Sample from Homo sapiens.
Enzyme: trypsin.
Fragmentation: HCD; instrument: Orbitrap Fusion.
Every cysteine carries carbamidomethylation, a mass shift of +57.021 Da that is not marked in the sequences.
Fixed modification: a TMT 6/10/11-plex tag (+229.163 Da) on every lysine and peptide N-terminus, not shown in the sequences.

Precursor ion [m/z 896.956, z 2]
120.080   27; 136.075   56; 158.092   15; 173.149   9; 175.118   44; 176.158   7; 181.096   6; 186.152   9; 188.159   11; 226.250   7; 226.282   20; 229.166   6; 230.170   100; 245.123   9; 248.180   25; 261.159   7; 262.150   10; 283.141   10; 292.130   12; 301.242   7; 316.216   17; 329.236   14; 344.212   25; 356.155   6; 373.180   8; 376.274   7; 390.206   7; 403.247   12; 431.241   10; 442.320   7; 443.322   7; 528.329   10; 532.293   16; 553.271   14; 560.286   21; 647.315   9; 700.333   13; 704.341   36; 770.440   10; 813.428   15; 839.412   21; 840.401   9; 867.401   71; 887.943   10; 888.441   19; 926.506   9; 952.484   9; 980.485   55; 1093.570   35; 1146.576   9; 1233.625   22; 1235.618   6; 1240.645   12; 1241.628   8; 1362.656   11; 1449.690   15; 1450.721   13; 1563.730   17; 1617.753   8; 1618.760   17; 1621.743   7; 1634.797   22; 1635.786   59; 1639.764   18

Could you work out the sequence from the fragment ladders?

The precursor ion (m/z 896.956, charge 2+) has a neutral mass of 1791.897 Da.

Take water plus a proton (19.018) as the start and read the y series from the C-terminus:
y1 175.118: +156.100 = R
y2 262.150: +87.032 = S
y3 390.206: +128.056 = Q
y4 553.271: +163.065 = Y
y5 700.333: +147.062 = F
y6 813.428: +113.095 = L/I
y7 926.506: +113.078 = L/I
y9 1146.576: +220.070 = a gap that may be G + Y (this step gives no order)
y10 1233.625: +87.049 = S
y11 1362.656: +129.031 = E
y12 1449.690: +87.034 = S
MH+ - last y ion: 343.21 = N with the terminal +229.16

Reading from the N-terminal end, the b series starts at a proton (1.007):
b1 344.212: +343.205 = N with the terminal +229.16
b2 431.241: +87.029 = S
b3 560.286: +129.045 = E
b4 647.315: +87.029 = S
b5 704.341: +57.026 = G
b6 867.401: +163.060 = Y
b7 980.485: +113.084 = L/I
b8 1093.570: +113.085 = L/I
b9 1240.645: +147.075 = F

The matched sequence, NSESGYILFYQSR, has a theoretical mass of 1791.899 Da. The mass differences alone cannot distinguish L from I.

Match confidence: 0.99
Matched peaks:
230.17 → whole tag
867.40 → b(6)
136.08 → immonium Y
980.49 → b(7)
175.12 → y(1)
704.34 → b(5)
1093.57 → b(8)
120.08 → immonium F
344.21 → b(1)
1233.63 → y(10)
839.41 → a(6)
560.29 → b(3)
888.44 → parent-NH3²⁺
316.22 → a(1)
532.29 → a(3)
158.09 → y(1)-NH3
1449.69 → y(12)
813.43 → y(6)
553.27 → y(4)
700.33 → y(5)
403.25 → a(2)
1240.65 → b(9)
292.13 → YQ internal
1362.66 → y(11)
262.15 → y(2)
887.94 → parent-H2O²⁺
431.24 → b(2)
647.32 → b(4)
1146.58 → y(9)
952.48 → a(7)
245.12 → y(2)-NH3
926.51 → y(7)
373.18 → y(3)-NH3
390.21 → y(3)
261.16 → LF internal